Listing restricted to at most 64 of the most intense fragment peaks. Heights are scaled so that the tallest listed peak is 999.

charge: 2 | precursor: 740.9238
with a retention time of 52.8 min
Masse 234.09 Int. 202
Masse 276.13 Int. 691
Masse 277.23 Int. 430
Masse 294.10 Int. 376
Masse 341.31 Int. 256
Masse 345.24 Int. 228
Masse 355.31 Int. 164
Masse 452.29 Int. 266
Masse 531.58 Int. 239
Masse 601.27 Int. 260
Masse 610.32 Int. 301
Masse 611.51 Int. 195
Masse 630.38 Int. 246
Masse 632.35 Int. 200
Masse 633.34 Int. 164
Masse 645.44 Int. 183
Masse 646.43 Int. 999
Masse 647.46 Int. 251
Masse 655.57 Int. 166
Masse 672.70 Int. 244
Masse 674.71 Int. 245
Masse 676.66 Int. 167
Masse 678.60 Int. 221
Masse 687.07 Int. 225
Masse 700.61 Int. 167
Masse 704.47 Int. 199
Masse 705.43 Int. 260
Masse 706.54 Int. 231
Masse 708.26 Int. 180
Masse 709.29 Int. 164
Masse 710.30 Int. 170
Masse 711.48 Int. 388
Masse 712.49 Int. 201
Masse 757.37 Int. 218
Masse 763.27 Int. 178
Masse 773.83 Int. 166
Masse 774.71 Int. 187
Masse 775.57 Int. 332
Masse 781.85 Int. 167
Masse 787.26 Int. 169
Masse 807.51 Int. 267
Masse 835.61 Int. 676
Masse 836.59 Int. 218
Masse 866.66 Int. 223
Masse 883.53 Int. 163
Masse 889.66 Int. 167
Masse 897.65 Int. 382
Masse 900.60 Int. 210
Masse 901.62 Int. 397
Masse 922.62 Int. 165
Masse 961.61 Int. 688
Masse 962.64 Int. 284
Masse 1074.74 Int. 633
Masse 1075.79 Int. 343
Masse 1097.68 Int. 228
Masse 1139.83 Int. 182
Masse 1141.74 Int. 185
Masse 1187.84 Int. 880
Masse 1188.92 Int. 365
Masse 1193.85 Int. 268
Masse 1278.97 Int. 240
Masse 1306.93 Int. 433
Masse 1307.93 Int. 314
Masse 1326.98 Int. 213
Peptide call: HRILWESASLLR (99%)
Modifications: none
Molecular formula: C67H109N21O17
Cleavages seen: 9 of 11
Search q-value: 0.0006
Order not shown by the fragments: A8-L10
Interpreted peaks: [(646.43, "y6"), (775.57, "y7 +E"), (961.61, "y8 +W"), (1074.74, "y9 +L"), (1187.84, "y10 +I"), (672.70, "y11++ +R"), (706.54, "b5"), (835.61, "b6 +E"), (922.62, "b7 +S"), (1193.85, "b10 +ASL"), (1306.93, "b11 +L"), (678.60, "a5"), (647.46, "y6 iso1"), (836.59, "b6 iso1"), (962.64, "y8 iso1"), (1075.79, "y9 iso1"), (1188.92, "y10 iso1"), (1307.93, "b11 iso1")]

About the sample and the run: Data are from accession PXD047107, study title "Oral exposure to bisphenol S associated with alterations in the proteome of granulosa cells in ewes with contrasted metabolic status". Taxon: Ovis aries. Conditions of this sample: strain: Ile-de-France; material: granulosa cells from preovulatory follicles; fraction: gel band 1. Cleaved with trypsin. Source instrument: LTQ Orbitrap Velos. Fragments were measured at unit resolution, so match them within 0.5 m/z.